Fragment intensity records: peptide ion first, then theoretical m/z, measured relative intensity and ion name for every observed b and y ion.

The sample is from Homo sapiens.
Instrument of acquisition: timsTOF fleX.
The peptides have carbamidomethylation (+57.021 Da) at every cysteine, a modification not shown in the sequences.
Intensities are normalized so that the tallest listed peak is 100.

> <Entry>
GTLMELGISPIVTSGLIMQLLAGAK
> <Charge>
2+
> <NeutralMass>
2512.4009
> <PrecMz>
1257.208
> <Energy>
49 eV
#mass	I	annotation
1211.670	45	b12
1201.697	18	y12
1114.665	91	y11
1112.602	20	b11
999.518	100	b10
944.560	54	y9
902.465	75	b9
815.433	38	b8

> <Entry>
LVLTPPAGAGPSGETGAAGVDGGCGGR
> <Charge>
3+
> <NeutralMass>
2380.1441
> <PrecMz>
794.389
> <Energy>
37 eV
#mass	I	annotation
1263.538	17	y14
1134.537	46	y26^2
1134.496	38	y13
1061.599	32	b12
1033.448	56	y12
1028.461	83	y24^2
977.937	88	y23^2
976.427	19	y11
929.411	58	y22^2
905.389	53	y10
877.514	46	b10
834.352	15	y9
781.337	56	y18^2
777.331	75	y8
692.434	60	b7
506.214	100	y5

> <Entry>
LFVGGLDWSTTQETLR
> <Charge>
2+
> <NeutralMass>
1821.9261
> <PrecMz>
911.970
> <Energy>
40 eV
#mass	I	annotation
1177.589	83	b11
1121.559	92	y9
975.493	46	b9
935.479	90	y8
888.461	100	b8
848.447	88	y7

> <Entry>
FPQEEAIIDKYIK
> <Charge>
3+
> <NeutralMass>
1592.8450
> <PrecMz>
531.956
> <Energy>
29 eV
#mass	I	annotation
1092.630	17	y9
1043.504	47	b9
963.587	35	y8
892.550	82	y7
815.393	95	b7
724.377	100	b12^2
586.303	47	b10^2

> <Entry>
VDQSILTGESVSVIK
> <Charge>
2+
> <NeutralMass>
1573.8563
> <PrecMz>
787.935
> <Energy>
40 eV
#mass	I	annotation
1232.710	20	y12
1145.678	17	y11
1032.594	100	y10
1030.505	17	b10
943.473	7	b9
919.509	25	y9
818.462	18	y8
761.440	8	y7

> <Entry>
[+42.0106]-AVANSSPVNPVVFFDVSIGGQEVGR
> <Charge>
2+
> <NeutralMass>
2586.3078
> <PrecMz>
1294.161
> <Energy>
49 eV
#mass	I	annotation
1177.621	100	b12
1116.564	46	y11
1078.553	56	b11
1001.537	42	y10
979.484	77	b10
902.469	98	y9

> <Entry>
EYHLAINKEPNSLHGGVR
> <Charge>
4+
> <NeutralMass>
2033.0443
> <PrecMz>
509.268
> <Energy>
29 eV
#mass	I	annotation
1098.558	38	b9
969.515	34	b8
936.501	100	y9
930.474	54	b17^2
841.420	68	b7
839.448	69	y8

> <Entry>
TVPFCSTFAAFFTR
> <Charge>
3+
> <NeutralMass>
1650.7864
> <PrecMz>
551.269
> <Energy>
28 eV
#mass	I	annotation
1047.526	80	y9
1011.460	85	b9
960.494	40	y8
940.423	67	b8
859.446	100	y7